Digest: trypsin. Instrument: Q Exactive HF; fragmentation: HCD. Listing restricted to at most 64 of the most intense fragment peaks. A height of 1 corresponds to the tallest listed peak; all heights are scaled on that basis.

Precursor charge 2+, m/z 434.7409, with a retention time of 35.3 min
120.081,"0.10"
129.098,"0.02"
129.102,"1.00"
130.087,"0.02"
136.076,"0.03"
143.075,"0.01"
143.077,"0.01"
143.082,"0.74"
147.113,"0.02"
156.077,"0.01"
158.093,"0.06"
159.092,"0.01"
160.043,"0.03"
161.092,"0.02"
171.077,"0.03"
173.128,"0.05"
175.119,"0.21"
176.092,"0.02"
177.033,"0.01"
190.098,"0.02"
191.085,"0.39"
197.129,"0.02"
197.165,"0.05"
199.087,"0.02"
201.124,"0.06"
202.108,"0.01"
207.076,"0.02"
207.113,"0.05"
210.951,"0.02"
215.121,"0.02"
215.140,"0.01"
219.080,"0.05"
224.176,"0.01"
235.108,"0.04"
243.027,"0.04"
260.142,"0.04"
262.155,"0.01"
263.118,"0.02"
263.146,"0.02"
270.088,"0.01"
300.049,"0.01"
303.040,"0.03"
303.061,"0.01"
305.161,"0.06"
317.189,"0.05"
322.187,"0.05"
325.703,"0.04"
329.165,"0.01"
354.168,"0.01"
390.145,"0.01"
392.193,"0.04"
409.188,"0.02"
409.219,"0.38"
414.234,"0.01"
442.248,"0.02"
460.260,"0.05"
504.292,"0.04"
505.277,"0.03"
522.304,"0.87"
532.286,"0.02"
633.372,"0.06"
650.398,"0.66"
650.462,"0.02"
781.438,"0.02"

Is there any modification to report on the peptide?
No reportable modification.

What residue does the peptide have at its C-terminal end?
R = arginine.

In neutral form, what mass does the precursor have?
With 1.00728 as the proton mass, (m/z − 1.00728) × 2 = 867.467 Da.

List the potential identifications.
SMKLSFR
Conf.: almost certain

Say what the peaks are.
* 175.119 = y1
* 322.187 = y2
* 409.219 = y3
* 522.304 = y4
* 650.398 = y5
* 325.703 = y5++
* 781.438 = y6
* 219.080 = b2
* 460.260 = b4
* 158.093 = y1-NH3
* 305.161 = y2-NH3
* 392.193 = y3-NH3
* 504.292 = y4-H2O
* 505.277 = y4-NH3
* 633.372 = y5-NH3
* 317.189 = y5-NH3++
* 329.165 = b3-H2O
* 442.248 = b4-H2O
* 191.085 = a2
* 173.128 = internal-LS-CO
* 201.124 = internal-LS
* 207.113 = internal-SF-CO
* 235.108 = internal-SF
* 260.142 = internal-MK
* 120.081 = imm(F)

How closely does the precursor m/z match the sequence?
Since the calculated m/z is 434.7391, the error works out to +4.1 ppm.

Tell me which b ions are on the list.
b2 and b4.

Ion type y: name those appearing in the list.
y1, y2, y3, y4, y5 and y6.

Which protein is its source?
Chromogranin-A (CHGA, P10645), residues 371 to 377.